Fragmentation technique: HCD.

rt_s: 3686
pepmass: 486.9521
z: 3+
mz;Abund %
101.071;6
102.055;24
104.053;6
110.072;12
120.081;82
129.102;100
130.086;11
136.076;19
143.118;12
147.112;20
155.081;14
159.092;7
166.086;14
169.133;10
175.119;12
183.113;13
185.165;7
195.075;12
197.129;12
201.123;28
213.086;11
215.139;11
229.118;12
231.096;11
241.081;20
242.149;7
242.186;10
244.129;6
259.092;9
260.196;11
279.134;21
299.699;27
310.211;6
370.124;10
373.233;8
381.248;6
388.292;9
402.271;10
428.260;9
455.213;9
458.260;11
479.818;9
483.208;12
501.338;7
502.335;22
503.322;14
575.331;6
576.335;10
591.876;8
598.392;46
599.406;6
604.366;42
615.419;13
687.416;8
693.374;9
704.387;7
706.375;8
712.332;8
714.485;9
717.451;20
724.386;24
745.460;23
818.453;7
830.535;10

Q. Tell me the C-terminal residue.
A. Residue: lysine (K).

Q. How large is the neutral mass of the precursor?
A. Neutral mass: 1457.834 Da; formula: (m/z − 1.00728) × 3.

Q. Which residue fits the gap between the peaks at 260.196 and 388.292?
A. Subtraction gives 128.096, which matches the residue mass of lysine (K) (128.095).

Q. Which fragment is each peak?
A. 129.10 (y1-H2O), 604.37 (y5), 724.39 (b6-H2O), 102.06 (a1), 717.45 (y6), 241.08 (b2-H2O), 147.11 (y1), 503.32 (y4), 483.21 (b4-H2O), 231.10 (a2), 260.20 (y2), 130.09 (y1-NH3), 458.26 (internal LTDK), 370.12 (b3-H2O), 242.19 (y2-H2O), 830.54 (y7), 479.82 (y8++), 259.09 (b2), 388.29 (y3), 591.88 (y10-H2O++)

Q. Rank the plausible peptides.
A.
  EEEIKILTDKLK, very strong

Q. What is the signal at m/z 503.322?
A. m/z 503.322 corresponds to y4, i.e. the last 4 residues (DKLK), charge 1+.

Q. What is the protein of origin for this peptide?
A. Tropomyosin alpha-3 chain (TPM3, P06753), residues 223 to 234.